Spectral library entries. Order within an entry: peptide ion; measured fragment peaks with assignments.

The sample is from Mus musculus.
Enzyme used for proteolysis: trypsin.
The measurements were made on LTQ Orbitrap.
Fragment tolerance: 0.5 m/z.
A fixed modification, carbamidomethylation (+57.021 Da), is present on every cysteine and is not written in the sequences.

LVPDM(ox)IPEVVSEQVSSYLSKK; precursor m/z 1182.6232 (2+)
BEGIN PEAKS
473.3:21
621.5:32
685.3:23 b_6
812.6:23 y_7
840.6:32 y_15^2
897.2:30 y_16^2
938.8:45
970.8:142 y_17^2
971.8:34
1012.9:26
1035.7:19
1039.5:21 y_9
1040.5:19
1044.7:78
1045.3:160
1067.5:36
1068.3:71
1076.0:53
1077.1:1000
1109.5:31
1110.6:19
1114.6:22
1119.9:20
1125.8:24
1139.8:20
1141.2:42
1142.2:37
1145.6:21
1146.7:61
1147.6:28
1148.8:29
1150.4:234
1151.1:170
1151.8:114 y_10-NH3
1152.7:23 y_10-NH3 M+1
1155.6:42
1157.6:27
1159.0:25
1159.8:40
1160.6:50
1161.5:37
1162.3:22
1163.1:32
1163.8:25
1164.7:52
1165.9:41
1166.7:21
1167.8:36
1168.5:35
1169.6:43
1170.4:31
1171.5:28
1173.5:35
1255.8:73 y_11
1256.7:30 y_11 M+1
1354.1:34
1355.1:29
1355.8:25
1453.6:19
1454.5:20
1679.0:40
1679.9:222 y_15
1680.9:151 y_15 M+1
1681.9:55
END PEAKS
Posterior probability: 99%